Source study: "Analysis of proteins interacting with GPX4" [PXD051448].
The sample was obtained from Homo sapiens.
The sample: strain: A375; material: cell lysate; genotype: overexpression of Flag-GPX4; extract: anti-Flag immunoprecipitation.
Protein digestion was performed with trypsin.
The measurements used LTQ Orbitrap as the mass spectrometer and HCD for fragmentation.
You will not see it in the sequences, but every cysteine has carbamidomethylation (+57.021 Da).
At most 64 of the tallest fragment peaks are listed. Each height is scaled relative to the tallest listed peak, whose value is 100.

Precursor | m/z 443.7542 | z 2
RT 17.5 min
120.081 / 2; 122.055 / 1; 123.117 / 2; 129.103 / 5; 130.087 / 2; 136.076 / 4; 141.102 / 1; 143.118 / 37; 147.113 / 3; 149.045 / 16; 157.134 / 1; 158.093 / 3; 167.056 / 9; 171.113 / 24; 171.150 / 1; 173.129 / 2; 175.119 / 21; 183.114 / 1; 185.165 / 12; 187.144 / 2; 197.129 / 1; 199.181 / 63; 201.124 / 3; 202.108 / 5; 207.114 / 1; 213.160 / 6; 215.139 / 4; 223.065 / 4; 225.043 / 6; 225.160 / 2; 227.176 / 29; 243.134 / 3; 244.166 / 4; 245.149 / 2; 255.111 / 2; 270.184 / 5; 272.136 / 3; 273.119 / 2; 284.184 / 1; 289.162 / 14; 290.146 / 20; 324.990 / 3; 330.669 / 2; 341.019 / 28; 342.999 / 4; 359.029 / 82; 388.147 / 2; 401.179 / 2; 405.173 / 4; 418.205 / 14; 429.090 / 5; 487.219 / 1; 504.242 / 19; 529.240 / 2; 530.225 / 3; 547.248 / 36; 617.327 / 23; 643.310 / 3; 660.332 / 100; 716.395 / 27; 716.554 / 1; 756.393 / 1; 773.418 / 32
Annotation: y1-17 158.093, y1 175.119, a2 199.181, int. IE-28 215.139, b2 227.176, int. IE 243.134, y2-17 272.136, y2 289.162, y5^2 330.669, y3-17 401.179, y3 418.205, y4-18 529.240, y4-17 530.225, y4 547.248, y5-17 643.310, y5 660.332, y6-17 756.393, y6 773.418
Assignment: ILIEENR - 90%
Modified residues: none | Calculated monoisotopic mass: 885.4920 Da | Mass error: +2.1 ppm | Share of listed intensity explained: 46% | Backbone bonds with an ion: 6 of 6 | Stretches of unproven order: none